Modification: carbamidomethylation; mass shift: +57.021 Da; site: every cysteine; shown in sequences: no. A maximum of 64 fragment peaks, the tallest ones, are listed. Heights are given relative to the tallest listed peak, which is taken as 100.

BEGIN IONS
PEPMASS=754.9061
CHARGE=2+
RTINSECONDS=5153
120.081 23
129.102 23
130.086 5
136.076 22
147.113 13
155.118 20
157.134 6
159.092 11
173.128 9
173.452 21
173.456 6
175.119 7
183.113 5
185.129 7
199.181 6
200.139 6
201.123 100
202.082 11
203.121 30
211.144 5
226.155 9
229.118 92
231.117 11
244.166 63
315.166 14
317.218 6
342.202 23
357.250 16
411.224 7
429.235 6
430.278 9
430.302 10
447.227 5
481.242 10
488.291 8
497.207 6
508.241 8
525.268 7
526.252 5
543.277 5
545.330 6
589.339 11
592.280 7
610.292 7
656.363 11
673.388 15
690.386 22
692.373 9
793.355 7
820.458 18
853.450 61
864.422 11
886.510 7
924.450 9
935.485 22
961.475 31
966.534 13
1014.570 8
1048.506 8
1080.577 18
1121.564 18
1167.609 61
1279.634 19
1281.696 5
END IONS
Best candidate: DLISNIYTTMLPK
Reliability: 99%
Alternatives: none close
Elemental formula: C68H113N15O21S | Monoisotopic mass: 1507.7956 Da | Bonds covered: 11 of 12
Interpreted peaks: 129.10 [y1-H2O], 130.09 [y1-NH3], 136.08 [imm(Y)], 147.11 [y1], 201.12 [a2], 202.08 [internal SN], 211.14 [internal LP], 226.16 [y2-H2O], 229.12 [b2], 244.17 [y2], 315.17 [internal ISN], 342.20 [b3], 357.25 [y3], 411.22 [b4-H2O], 429.24 [b4], 447.23 [internal TTML], 488.29 [y4], 497.21 [internal YTTM], 525.27 [b5-H2O], 526.25 [b5-NH3], 543.28 [b5], 589.34 [y5], 656.36 [b6], 690.39 [y6], 853.45 [y7], 966.53 [y8], 1080.58 [y9], 1167.61 [y10]
Probable co-eluting peptide: VMGTWDFGADLGLK/2 at m/z 755.38, with 231.12 [b2], 317.22 [y3], 430.30 [y4], 545.33 [y5], 673.39 [y7], 820.46 [y8], 935.49 [y9], 1121.56 [y10], 1279.63 [y12]

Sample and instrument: Species listed for the study: Sulfurospirillum multivorans and Sulfurospirillum cavolei NBRC 109482. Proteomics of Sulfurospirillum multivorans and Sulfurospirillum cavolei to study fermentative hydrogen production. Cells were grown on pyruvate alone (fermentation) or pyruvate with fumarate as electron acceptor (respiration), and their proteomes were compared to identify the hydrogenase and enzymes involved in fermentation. Digestion of the proteins employed trypsin. Acquisition: HCD on Orbitrap Fusion.